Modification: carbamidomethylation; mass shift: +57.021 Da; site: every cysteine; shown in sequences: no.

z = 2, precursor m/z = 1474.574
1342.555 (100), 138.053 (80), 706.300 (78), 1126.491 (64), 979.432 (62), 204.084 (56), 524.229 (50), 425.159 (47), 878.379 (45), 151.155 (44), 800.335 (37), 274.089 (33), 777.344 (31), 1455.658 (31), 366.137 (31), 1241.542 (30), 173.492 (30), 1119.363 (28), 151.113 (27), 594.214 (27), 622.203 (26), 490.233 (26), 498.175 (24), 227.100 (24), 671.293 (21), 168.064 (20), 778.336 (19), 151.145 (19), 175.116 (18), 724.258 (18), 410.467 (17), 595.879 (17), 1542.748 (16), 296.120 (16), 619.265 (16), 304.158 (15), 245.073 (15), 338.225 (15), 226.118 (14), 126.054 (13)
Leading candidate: (+42.01)-AADS(+79.97)EPES(+79.97)EVFEITDFTTASEWER
Match probability: 0.99
Competing matches: n/a
PTMs: acetylation on the N-terminus, phosphorylation on S4 and phosphorylation on S8; Backbone bonds with an ion: 12 of 23; Protein match: Rab3 GTPase-activating protein catalytic subunit (RAB3GAP1, Q15042); Taxon: Homo sapiens
Peak annotations:
y1 175.116
y2 304.158
y3 490.233
y4 619.265
y5 706.300
y6 777.344
y7 878.379
y8 979.432
y9 1126.491
y10 1241.542
y11 1342.555
y12 1455.658
b5-H3PO4 498.175
b7-H3PO4 724.258
b10-H3PO4 1119.363
internal EP 227.100
internal PES(+79.97)EV 622.203
y6 isotope 778.336

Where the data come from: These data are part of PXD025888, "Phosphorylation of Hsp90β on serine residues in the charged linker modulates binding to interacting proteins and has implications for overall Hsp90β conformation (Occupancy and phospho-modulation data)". The specimen is from Homo sapiens. Instrument: Orbitrap Fusion.